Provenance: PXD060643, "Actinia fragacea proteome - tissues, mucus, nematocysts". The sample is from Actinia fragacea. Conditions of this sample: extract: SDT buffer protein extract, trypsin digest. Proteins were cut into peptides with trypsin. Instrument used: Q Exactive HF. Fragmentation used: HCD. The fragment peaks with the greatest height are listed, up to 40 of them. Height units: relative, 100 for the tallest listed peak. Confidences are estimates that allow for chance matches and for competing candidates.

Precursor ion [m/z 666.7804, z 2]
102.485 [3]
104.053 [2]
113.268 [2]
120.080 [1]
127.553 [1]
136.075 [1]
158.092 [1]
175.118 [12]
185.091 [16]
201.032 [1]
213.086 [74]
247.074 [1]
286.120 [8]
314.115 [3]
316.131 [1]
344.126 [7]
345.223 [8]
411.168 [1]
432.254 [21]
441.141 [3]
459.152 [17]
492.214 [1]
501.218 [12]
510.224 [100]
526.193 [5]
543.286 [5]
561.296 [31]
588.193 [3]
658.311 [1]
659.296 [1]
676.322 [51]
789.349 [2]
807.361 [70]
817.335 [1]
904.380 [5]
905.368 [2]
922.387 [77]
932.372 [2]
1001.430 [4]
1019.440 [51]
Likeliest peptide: C(pyrocam)GLPDMDESGLR
Est. probability: 75%
Precursor neutral mass: 1331.546 Da
Fragment ions: M immonium 104.053, y(1)-NH3 158.092, y(1) 175.118, int(PD-CO) 185.091, b(2) 201.032, int(PD) 213.086, int(DM) 247.074, a(3) 286.120, b(3) 314.115, int(PDM) 344.126, y(3) 345.223, b(4) 411.168, y(4) 432.254, int(PDMD) 459.152, y(9)-H2O++ 501.218, y(9)++ 510.224, b(5) 526.193, y(5)-H2O 543.286, y(5) 561.296, int(PDMDE) 588.193, y(6)-H2O 658.311, y(6)-NH3 659.296, y(6) 676.322, y(7)-H2O 789.349, y(7) 807.361, y(8)-H2O 904.380, y(8)-NH3 905.368, y(8) 922.387, y(9)-H2O 1001.430, y(9) 1019.440